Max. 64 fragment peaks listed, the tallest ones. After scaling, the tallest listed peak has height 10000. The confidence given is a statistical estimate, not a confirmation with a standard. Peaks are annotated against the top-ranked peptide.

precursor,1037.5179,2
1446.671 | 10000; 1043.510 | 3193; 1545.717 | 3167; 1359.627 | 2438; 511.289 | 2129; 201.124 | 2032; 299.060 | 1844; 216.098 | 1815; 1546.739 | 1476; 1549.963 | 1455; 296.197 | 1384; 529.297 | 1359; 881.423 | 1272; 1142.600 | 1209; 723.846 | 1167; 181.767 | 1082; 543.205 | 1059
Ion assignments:
m/z 1043.510: y8
m/z 1142.600: y9 +V
m/z 1359.627: y11 +GC[Carbamidomethyl]
m/z 1446.671: y12 +S
m/z 723.846: y12(2+)
m/z 1545.717: y13 +V
m/z 201.124: b2 +VT
m/z 529.297: b5 +ISQ
m/z 296.197: b3-18
m/z 511.289: b5-18
m/z 216.098: int SQ
Call: VTISQVSGC[Carbamidomethyl]VSSK[Carbamidomethyl]EFNFK
Match probability: 20%
Other candidates: VTISQVSGC[Carbamidomethyl]VSSKE[Carbamidomethyl]FNFK (confidence 15%)
Localization is not certain.

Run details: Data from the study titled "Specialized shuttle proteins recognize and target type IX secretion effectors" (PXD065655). organism=Flavobacterium johnsoniae. The sample: strain: CJ1827 (streptomycin-resistant derivative of ATCC 17061); material: cell lysate; medium: Casitone Yeast Extract (CYE); extract: anti-GFP co-immunoprecipitation after DSSO cross-linking. The sample was digested using trypsin. Run on Q Exactive Plus. Peaks come from MaxQuant's processed lists, in which most multiply charged fragments are given as 1+.